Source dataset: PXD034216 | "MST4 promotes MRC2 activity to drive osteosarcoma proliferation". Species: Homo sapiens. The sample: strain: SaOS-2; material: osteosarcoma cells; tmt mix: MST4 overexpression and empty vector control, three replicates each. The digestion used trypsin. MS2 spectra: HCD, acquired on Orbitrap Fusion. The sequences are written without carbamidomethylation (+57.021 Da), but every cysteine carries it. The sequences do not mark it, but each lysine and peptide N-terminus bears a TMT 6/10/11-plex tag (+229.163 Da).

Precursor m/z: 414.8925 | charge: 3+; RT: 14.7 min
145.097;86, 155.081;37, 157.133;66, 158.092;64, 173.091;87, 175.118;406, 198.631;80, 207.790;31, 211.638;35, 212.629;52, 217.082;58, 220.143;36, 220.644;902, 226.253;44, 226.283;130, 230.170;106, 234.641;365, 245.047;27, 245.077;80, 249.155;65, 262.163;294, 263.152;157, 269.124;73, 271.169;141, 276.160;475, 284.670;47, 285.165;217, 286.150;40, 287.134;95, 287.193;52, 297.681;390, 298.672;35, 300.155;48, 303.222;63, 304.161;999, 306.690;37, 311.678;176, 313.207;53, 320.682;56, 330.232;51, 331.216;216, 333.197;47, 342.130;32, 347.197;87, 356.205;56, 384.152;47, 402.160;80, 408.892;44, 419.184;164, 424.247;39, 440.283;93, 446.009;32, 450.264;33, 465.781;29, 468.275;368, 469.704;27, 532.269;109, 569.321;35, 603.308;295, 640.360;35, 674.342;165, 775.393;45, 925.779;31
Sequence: THTAAIDER [0.99]
Modified residues: only the fixed ones
Formula: C49[13C]4H88N15[15N]O18
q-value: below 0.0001
Protein match: Serine/threonine-protein kinase Nek9 (NEK9, Q8TD19)
Location: 607-615
Taxon: Homo sapiens
Measured neutral mass: 1241.656 Da
Labelled peaks:
304.16	y2
276.16	b3-H2O^2+
175.12	y1
468.28	b2
234.64	b2^2+
603.31	y5
285.17	b3^2+
331.22	b1
311.68	b4-H2O^2+
674.34	y6
419.18	y3
532.27	y4
230.17	whole tag
287.13	y2-NH3
440.28	a2
347.20	b5-H2O^2+
173.09	internal TA
145.10	internal TA-CO
245.08	internal DE
402.16	y3-NH3
158.09	y1-NH3
303.22	a1
217.08	internal DE-CO
320.68	b4^2+
356.21	b5^2+
300.16	internal AID
775.39	y7
408.89	prec-H2O^3+
286.15	y2-H2O
155.08	internal TA-H2O
569.32	b3
640.36	b4
450.26	b2-H2O